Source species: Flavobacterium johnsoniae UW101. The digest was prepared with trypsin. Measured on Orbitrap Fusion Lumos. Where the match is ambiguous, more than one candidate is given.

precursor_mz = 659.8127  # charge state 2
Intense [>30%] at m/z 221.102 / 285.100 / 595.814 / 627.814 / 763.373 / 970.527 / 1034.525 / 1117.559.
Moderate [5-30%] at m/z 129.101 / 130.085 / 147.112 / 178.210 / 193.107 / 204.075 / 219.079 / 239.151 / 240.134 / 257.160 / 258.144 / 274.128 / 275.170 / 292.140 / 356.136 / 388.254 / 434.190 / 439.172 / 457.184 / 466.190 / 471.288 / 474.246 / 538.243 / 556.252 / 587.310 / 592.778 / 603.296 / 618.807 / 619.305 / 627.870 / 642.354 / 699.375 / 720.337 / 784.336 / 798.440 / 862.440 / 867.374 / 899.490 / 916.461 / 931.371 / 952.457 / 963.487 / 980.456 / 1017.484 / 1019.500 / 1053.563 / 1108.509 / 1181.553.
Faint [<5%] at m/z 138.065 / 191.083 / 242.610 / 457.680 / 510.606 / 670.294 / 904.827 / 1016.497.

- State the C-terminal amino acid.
  K = lysine.

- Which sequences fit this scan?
  #1 HM[+15.9949]ATVGGNM[+15.9949]LQK - secure, 99%

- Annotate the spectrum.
  - prec-64^2, 627.81
- y10-64, 970.53
- b2, 285.10
- y10, 1034.53
- b2-64, 221.10
- y11-64, 1117.56
- y7, 763.37
- b9^2, 466.19
- b8, 784.34
- y7-64, 699.38
- y2-17, 258.14
- y9-64, 899.49
- y1-18, 129.10
- y9, 963.49
- y1, 147.11
- y8, 862.44
- y2-18, 257.16
- b9-64, 867.37
- y2, 275.17
- y8-64, 798.44
- b9, 931.37
- b4, 457.18
- b3-64, 292.14
- b10-64, 980.46
- b11-64, 1108.51
- y3, 388.25
- b5, 556.25
- y4-64, 471.29
- y11, 1181.55
- b5-18, 538.24
- y1-17, 130.09
- b8-64, 720.34
- b4-18, 439.17
- b3, 356.14
- y6-64, 642.35
- b7, 670.29
- b9-17^2, 457.68